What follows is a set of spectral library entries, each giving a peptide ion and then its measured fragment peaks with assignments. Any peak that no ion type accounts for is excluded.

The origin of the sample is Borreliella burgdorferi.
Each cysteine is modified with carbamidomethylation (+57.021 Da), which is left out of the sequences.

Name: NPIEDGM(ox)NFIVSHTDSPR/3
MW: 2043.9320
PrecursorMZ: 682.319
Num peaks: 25
120.081 24 imm. F
175.119 9 y(1)
184.108 8 a(2)
195.077 19 b(2)-NH3
212.103 12 b(2)
307.177 8 b(3)-H2O
308.161 23 b(3)-NH3
325.187 18 b(3)
359.204 29 y(3)
400.189 8 y(7)++
474.233 9 y(4)
575.280 26 y(5)
712.339 28 y(6)
738.850 17 y(13)++
764.363 12 y(14)-CH4SO++
796.364 14 y(14)++
799.371 90 y(7)
828.886 11 y(15)-CH4SO++
851.880 14 y(15)-H2O++
860.886 15 y(15)++
887.358 10 b(8)
898.439 100 y(8)
1011.523 52 y(9)
1158.595 16 y(10)
1272.635 12 y(11)
Estimated probability: 0.99

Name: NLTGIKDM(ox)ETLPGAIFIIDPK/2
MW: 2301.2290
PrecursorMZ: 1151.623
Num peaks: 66
120.081 2 imm. F
129.102 14 y(1)-H2O
130.086 2 y(1)-NH3
147.113 7 y(1)
155.082 3 internal-PG
200.139 7 a(2)
226.119 11 internal-PGA
226.155 12 y(2)-H2O
228.134 12 b(2)
244.166 100 y(2)
261.160 4 internal-IF
329.183 2 b(3)
339.203 9 internal-LPGA
359.193 9 y(3)
368.193 11 b(4)-H2O
386.204 8 b(4)
454.267 2 y(4)-H2O
471.293 5 a(5)
472.278 8 y(4)
482.262 2 b(5)-NH3
486.272 8 internal-PGAIF
499.289 6 b(5)
585.361 6 y(5)
599.356 7 internal-PGAIFI
693.851 3 b(13)++
720.364 2 b(14)-H2O++
724.400 2 b(7)-H2O
729.370 5 b(14)++
732.430 10 y(6)
742.410 9 b(7)
785.912 3 b(15)++
825.446 3 b(8)-CH4SO
845.513 3 y(7)
889.444 2 b(8)
902.483 4 y(16)++
954.493 3 b(9)-CH4SO
973.573 2 y(9)
1006.058 2 y(19)-CH4SO++
1018.488 4 b(9)
1038.059 2 y(19)++
1038.548 3 y(19)++ isotope
1055.542 2 b(10)-CH4SO
1070.625 32 y(10)
1101.524 3 b(10)-H2O
1119.623 11 prec-CH4SO++
1142.616 3 prec-H2O++
1168.621 9 b(11)-CH4SO
1183.707 5 y(11)
1204.620 3 a(11)
1214.608 7 b(11)-H2O
1232.619 28 b(11)
1284.755 7 y(12)
1393.732 3 b(14)-CH4SO
1413.794 3 y(13)
1457.729 5 b(14)
1506.815 3 b(15)-CH4SO
1570.808 6 b(15)
1611.860 5 y(15)-CH4SO
1653.887 2 b(16)-CH4SO
1675.864 5 y(15)
1717.881 3 b(16)
1739.951 3 y(16)-CH4SO
1803.955 3 y(16)
1804.958 4 y(16) isotope
1830.967 2 b(17)
1995.076 8 b(19)-CH4SO
Estimated probability: 0.99

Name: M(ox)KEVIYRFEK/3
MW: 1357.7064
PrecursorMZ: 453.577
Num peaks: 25
102.055 10 imm. E
120.081 26 imm. F
129.102 100 y(1)-H2O
130.086 33 y(1)-NH3
136.076 30 imm. Y
147.113 59 y(1)
212.140 13 b(2)-CH4SO
258.145 8 y(2)-H2O
276.138 7 b(2)
405.182 10 b(3)
423.225 5 y(3)
428.242 12 y(6)++
432.245 22 prec-CH4SO+++
440.252 6 b(4)-CH4SO
477.776 14 y(7)++
504.251 8 b(4)
579.325 7 y(4)
596.284 6 internal-YRFE
606.344 8 y(9)++
724.381 9 y(5)-H2O
725.367 12 y(5)-NH3
742.391 41 y(5)
838.448 5 y(6)-NH3
855.475 34 y(6)
954.541 21 y(7)
Estimated probability: 0.99